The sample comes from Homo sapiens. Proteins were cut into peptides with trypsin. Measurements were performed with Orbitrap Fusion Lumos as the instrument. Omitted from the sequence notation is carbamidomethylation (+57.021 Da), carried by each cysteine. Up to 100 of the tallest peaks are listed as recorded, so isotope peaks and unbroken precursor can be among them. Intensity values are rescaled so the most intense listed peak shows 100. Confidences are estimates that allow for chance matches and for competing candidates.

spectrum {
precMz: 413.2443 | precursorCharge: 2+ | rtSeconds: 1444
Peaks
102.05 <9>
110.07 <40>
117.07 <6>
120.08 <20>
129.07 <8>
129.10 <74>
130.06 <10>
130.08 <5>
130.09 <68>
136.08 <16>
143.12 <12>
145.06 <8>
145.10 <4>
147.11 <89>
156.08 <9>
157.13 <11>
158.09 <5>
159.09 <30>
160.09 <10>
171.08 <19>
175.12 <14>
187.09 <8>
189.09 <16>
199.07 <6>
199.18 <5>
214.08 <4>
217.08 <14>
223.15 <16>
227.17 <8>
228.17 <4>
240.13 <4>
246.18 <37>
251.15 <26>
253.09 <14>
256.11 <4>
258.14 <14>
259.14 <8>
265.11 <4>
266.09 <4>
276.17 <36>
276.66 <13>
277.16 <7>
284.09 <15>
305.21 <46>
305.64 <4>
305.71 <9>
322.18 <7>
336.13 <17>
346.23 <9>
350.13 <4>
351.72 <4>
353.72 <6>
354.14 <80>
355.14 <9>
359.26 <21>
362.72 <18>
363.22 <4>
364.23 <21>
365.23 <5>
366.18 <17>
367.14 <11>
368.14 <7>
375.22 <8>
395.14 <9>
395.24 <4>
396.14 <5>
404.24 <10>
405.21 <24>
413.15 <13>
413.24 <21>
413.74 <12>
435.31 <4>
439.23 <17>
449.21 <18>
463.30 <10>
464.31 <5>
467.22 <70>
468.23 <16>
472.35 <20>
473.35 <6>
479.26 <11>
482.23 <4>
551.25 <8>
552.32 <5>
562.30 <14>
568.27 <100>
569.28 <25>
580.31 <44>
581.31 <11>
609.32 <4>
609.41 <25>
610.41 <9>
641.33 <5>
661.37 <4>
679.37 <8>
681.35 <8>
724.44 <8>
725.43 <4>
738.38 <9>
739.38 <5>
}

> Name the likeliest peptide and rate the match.
TDHIIVK - 0.99

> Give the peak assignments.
{"147.11": "y1", "354.14": "b3", "129.10": "y1-H2O", "467.22": "b4", "130.09": "y1-NH3", "305.21": "y5++", "580.31": "b5", "110.07": "imm. H", "246.18": "y2", "251.15": "int HI", "609.41": "y5", "364.23": "int HII", "413.24": "precursor++", "359.26": "y3", "472.35": "y4", "362.72": "y6++", "449.21": "b4-H2O", "366.18": "int DHI", "336.13": "b3-H2O", "439.23": "a4", "223.15": "int HI-CO", "189.09": "a2", "468.23": "b4 isotope", "217.08": "b2", "562.30": "b5-H2O", "253.09": "int DH", "413.74": "precursor++ isotope", "479.26": "int DHII", "581.31": "b5 isotope", "463.30": "int HIIV", "404.24": "precursor-H2O++", "610.41": "y5 isotope", "355.14": "b3 isotope", "305.71": "y5++ isotope", "724.44": "y6", "679.37": "b6", "227.17": "int II", "473.35": "y4 isotope", "199.07": "b2-H2O", "353.72": "y6-H2O++", "365.23": "int HII isotope", "552.32": "a5", "199.18": "int II-CO", "464.31": "int HIIV isotope", "363.22": "y6++ isotope", "228.17": "y2-H2O"}
Likely co-fragmented peptide: SGIYETR, charge 2, m/z 413.21; its peaks: b2 145.06, y1 175.12, b3 258.14, y2 276.17, y3 405.21, y4 568.27, y6 738.38